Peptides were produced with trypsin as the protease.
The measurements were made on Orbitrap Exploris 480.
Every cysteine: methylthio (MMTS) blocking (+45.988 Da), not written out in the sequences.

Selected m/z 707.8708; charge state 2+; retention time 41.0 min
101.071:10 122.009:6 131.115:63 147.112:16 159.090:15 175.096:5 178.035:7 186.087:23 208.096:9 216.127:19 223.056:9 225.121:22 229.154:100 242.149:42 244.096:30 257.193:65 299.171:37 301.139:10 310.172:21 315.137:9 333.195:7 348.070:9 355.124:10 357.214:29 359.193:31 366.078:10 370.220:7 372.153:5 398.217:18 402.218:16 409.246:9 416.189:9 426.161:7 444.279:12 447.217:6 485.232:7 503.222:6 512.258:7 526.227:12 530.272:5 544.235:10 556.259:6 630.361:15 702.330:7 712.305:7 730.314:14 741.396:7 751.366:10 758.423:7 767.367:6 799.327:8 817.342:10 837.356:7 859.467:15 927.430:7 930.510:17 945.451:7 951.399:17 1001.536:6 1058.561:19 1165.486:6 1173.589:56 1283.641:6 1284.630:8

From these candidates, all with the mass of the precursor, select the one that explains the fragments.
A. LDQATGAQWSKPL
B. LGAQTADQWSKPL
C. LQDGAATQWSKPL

C, sequence LQDGAATQWSKPL. Matching b and y ions: 6 for A, 7 for B and 12 for C.

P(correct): 99%
Annotated peaks:
101.071 imm(Q)
159.090 imm(W)
225.121 b2-NH3
229.154 y2
242.149 b2
372.153 internal-QDGA
416.189 internal-TQW
444.279 y4
485.232 b5
503.222 internal-TQWS
530.272 internal-QWSK
630.361 y5
741.396 y6-NH3
758.423 y6
767.367 b8-H2O
859.467 y7
930.510 y8
1001.536 y9
1058.561 y10
1173.589 y11
1283.641 b12
1284.630 y12-NH3